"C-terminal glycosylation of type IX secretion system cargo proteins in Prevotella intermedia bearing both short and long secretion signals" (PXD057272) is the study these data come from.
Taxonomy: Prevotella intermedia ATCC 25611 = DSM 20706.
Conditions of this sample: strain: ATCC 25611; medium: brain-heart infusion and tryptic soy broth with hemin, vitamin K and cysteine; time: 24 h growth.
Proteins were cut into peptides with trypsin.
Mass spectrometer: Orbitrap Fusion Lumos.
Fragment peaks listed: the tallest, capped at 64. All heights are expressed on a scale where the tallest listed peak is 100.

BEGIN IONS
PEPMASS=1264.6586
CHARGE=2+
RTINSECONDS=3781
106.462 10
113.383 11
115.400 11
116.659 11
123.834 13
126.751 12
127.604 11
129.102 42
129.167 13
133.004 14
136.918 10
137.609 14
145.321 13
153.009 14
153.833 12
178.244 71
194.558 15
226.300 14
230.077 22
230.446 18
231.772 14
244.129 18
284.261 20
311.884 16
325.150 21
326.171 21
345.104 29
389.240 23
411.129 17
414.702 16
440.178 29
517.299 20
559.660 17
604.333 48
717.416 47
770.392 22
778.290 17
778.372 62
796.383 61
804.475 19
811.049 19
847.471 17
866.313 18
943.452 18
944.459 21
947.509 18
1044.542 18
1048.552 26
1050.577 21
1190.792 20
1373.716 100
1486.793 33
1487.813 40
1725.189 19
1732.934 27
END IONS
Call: (pyro)-EVNDDKLFVLPDITTELSQLEK
Assignment confidence: favoured
Peak assignments:
389.240 → y_3
517.299 → y_4
604.333 → y_5
717.416 → y_6
947.509 → y_8
1048.552 → y_9
1373.716 → y_12
1486.793 → y_13
1732.934 → y_15
325.150 → b_3
440.178 → b_4
796.383 → b_7
943.452 → b_8
129.102 → y_1-H2O
778.372 → b_7-H2O
230.077 → int ND
244.129 → int DK
326.171 → int LPD
345.104 → int NDD
944.459 → b_8 isotope